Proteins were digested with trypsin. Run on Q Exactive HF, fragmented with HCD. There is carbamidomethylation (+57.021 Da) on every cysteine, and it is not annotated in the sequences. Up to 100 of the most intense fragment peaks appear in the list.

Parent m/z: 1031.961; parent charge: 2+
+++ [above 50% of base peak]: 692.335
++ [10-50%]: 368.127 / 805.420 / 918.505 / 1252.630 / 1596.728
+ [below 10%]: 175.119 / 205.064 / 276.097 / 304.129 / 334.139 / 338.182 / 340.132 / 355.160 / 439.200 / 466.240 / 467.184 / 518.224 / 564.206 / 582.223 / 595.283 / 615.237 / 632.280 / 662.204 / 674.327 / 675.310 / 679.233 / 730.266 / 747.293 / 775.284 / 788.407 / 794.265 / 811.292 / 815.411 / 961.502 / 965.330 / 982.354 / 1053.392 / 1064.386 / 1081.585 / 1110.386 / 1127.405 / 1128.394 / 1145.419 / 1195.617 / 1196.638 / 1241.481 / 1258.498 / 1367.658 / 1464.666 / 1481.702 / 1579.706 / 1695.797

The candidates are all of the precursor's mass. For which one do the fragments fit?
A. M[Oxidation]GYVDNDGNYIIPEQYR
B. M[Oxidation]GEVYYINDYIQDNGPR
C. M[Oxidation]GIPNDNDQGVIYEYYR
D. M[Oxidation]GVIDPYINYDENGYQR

Option: A; peptide: M[Oxidation]GYVDNDGNYIIPEQYR.

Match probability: 99%
Annotated peaks:
692.335 → y_5
805.420 → y_6
368.127 → b_3
1252.630 → y_10
1596.728 → y_13
918.505 → y_7
1481.702 → y_12
205.064 → b_2
675.310 → y_5-NH3
466.240 → y_3
1695.797 → y_14
1367.658 → y_11
304.129 → b_3-CH4SO
340.132 → a_3
1128.394 → b_10-NH3
1145.419 → b_10
175.119 → y_1
1195.617 → y_9
582.223 → b_5
679.233 → b_6-NH3
338.182 → y_2
518.224 → b_5-CH4SO
811.292 → b_7
595.283 → y_4
1579.706 → y_13-NH3
355.160 → int. PEQ
965.330 → b_9-NH3
1241.481 → b_11-NH3
794.265 → b_7-NH3
1258.498 → b_11
982.354 → b_9
564.206 → b_5-H2O
747.293 → b_7-CH4SO
1127.405 → b_10-H2O
1464.666 → y_12-NH3
674.327 → y_5-H2O